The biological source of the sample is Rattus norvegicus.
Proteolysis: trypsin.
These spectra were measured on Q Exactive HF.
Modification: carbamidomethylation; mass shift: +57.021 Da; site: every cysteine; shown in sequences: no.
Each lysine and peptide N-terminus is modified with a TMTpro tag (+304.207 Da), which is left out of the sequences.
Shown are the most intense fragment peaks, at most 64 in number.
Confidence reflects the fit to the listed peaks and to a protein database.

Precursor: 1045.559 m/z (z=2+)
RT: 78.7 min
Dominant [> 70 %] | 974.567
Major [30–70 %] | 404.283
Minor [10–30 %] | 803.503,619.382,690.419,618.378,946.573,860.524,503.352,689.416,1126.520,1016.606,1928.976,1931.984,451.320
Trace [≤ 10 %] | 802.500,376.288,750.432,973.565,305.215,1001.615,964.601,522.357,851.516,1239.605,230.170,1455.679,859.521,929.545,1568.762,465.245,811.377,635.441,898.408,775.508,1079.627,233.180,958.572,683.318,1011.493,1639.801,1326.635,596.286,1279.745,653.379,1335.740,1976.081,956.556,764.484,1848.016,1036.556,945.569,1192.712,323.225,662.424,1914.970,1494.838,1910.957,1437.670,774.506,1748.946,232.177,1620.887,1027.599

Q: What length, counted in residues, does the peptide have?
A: It contains 13 residues.

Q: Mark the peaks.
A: 451.320 y1 | 522.357 y2 | 635.441 y3 | 764.484 y4 | 851.516 y5 | 964.601 y6 | 1079.627 y7 | 1192.712 y8 | 1279.745 y9 | 1494.838 y11 | 465.245 b1 | 596.286 b2 | 683.318 b3 | 811.377 b4 | 898.408 b5 | 1011.493 b6 | 1126.520 b7 | 1239.605 b8 | 1326.635 b9 | 1455.679 b10 | 1568.762 b11 | 1639.801 b12 | 1437.670 b10-H2O | 1036.556 parent-H2O²⁺ | 305.215 tag ion

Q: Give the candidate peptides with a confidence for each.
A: CMSQSLDLSELAK (confident, 99%)

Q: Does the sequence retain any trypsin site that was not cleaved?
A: Zero missed sites.

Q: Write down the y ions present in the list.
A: y1, y2, y3, y4, y5, y6, y7, y8, y9 and y11.

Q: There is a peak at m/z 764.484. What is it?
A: The signal at m/z 764.484 corresponds to y4, namely the last 4 residues (ELAK), charge 1+.

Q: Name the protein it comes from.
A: ARF GTPase-activating protein GIT1 (Git1, Q9Z272), residues 259 to 271.